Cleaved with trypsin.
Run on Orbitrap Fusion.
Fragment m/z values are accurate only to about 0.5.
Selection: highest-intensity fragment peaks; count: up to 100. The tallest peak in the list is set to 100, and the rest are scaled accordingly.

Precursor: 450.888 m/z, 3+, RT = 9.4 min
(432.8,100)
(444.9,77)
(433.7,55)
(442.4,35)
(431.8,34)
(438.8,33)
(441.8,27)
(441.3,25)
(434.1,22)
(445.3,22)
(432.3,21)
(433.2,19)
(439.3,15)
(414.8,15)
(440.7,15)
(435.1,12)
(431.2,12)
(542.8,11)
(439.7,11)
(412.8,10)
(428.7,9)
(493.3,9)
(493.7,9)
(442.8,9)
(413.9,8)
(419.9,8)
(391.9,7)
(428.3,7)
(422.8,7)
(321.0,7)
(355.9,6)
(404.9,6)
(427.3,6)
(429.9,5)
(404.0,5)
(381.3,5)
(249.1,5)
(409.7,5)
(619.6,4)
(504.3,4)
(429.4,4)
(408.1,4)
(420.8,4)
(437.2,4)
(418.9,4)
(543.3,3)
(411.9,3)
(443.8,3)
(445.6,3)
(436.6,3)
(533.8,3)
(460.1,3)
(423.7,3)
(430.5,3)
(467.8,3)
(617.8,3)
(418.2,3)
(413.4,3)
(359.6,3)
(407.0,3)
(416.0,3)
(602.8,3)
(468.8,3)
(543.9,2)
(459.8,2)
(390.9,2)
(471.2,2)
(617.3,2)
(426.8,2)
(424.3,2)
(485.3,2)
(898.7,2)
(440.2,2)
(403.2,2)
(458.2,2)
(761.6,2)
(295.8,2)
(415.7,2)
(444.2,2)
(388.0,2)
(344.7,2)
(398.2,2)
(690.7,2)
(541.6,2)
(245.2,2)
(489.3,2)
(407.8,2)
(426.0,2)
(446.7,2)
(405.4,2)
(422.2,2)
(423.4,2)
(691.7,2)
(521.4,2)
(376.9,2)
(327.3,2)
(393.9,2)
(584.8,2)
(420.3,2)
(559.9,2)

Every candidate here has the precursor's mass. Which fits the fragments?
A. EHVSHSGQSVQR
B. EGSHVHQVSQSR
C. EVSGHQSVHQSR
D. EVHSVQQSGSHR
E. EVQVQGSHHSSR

The answer is EHVSHSGQSVQR, option A. Match counts for b and y ions: 10 for A, 3 for B, 3 for C, 4 for D and 3 for E.

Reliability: 90%
Ion assignments: {"431.8": "b8^2", "440.7": "y8-18^2", "444.9": "parent-18^3", "493.3": "y9^2", "542.8": "y10^2", "617.3": "y5"}